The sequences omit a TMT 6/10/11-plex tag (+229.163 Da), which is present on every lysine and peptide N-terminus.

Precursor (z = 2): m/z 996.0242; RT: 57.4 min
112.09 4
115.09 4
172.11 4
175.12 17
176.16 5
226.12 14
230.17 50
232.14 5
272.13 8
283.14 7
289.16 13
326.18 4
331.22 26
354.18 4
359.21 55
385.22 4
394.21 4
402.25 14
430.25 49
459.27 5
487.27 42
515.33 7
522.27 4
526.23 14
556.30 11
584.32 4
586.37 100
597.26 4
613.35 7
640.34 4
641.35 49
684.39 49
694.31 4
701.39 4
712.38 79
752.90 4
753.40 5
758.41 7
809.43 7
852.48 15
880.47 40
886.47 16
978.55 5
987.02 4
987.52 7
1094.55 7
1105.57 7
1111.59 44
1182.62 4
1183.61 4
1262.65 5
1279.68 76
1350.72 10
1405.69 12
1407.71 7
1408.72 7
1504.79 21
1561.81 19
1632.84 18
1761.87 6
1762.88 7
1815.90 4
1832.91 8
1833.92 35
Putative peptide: EAGPGAPAPQGAGDALLGGR (very strong, 99%)
Elemental formula: C82[13C]4H140N25[15N]O28
Monoisotopic mass: 1990.0435 Da
Precursor error: -4.8 ppm
Order not fixed by the main ion series: P9-Q10, G11-A12
Marked peaks: 586.37 is y6+, 712.38 is b6+, 1279.68 is y14+, 359.21 is b1+, 230.17 is whole tag, 684.39 is a6+, 430.25 is b2+, 641.35 is b5+, 1111.59 is y12+, 487.27 is b3+, 880.47 is b8+, 331.22 is a1+, 1504.79 is y17+, 1561.81 is y18+, 1632.84 is y19+, 175.12 is y1+, 886.47 is y10+, 852.48 is a8+, 526.23 is PQGAGD internal, 226.12 is PQ internal, 289.16 is y3+, 1405.69 is b14+, 556.30 is y12++, 1350.72 is y15+, 272.13 is y3-NH3+, 515.33 is y5+, 987.52 is parent-NH3++, 758.41 is y8+, 1094.55 is y12-NH3+, 283.14 is PQG internal, 809.43 is b7+, 613.35 is a5+, 232.14 is y2+, 753.40 is y17++ M+1, 1262.65 is y14-NH3+, 459.27 is a3+, 1183.61 is y13+ M+1, 354.18 is APQG internal, 1182.62 is y13+, 987.02 is parent-H2O++, 394.21 is PAPQ internal, 752.90 is y17++, 522.27 is PAPQGA internal, 112.09 is immonium R-NH3, 385.22 is y4-NH3+, 584.32 is b4+, 640.34 is y14++, 701.39 is y7+

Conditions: The sample comes from Equus caballus. Sample details: strain: Warmblood; material: gluteus medius muscle; mixed groups: myofibrillar myopathy and control horses in one TMT10 set; extract: RIPA buffer protein extract, tryptic peptides. enzyme=trypsin. Run on Q Exactive HF.